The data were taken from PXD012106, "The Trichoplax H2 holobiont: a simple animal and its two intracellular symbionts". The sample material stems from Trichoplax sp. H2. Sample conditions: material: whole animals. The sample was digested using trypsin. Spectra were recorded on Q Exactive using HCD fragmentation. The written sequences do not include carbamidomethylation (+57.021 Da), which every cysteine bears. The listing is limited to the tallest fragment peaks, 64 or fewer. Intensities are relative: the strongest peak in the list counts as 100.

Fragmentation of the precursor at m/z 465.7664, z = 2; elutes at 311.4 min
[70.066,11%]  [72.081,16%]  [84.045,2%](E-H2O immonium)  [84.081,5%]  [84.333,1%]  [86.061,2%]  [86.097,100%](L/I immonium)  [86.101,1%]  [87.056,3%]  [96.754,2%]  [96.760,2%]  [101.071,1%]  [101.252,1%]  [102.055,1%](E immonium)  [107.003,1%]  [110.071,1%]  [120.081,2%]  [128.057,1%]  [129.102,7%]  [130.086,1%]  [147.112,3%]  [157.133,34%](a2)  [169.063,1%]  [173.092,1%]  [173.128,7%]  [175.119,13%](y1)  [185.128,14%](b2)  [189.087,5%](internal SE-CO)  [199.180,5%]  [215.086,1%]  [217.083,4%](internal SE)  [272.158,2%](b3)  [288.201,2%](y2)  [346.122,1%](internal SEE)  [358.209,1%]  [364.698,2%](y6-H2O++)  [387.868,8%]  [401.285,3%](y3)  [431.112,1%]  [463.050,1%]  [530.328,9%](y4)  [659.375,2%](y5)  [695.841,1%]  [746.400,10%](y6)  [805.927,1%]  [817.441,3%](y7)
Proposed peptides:
1. LASEELLR: confident
Molecular formula: C40H71N11O14 | Monoisotopic mass: 929.5182 Da | Error: +0.1 ppm | Cleavages seen: 7 of 7 | Protein match: Nucleoside diphosphate kinase (TRIADDRAFT_49508, B3S5J6) | Protein positions: 41-48 | Observed mass: 929.518 Da